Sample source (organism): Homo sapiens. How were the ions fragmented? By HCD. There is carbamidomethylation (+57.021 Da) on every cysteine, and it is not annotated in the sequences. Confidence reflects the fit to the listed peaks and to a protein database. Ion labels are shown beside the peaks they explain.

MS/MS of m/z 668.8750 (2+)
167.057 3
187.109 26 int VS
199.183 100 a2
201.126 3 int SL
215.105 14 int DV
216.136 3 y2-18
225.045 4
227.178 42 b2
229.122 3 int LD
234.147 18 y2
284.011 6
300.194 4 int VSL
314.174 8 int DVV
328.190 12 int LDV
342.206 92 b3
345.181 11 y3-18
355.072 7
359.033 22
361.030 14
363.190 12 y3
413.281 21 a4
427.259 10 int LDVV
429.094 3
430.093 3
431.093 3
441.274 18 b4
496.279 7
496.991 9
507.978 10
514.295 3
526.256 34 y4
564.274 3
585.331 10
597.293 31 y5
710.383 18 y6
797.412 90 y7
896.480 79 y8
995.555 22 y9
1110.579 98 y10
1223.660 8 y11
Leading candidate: LLDVVSLAYESK
Reliability: 0.99
Modifications: none
Calculated monoisotopic mass: 1335.7286 Da
Precursor mass error: +5.1 ppm
Share of listed intensity explained: 88%
Protein: Apolipoprotein L2 (APOL2, Q9BQE5)
Position in protein: 285-296
Protein's organism: Homo sapiens
Observed mass: 1335.735 Da
Order taken from the database: S11-K12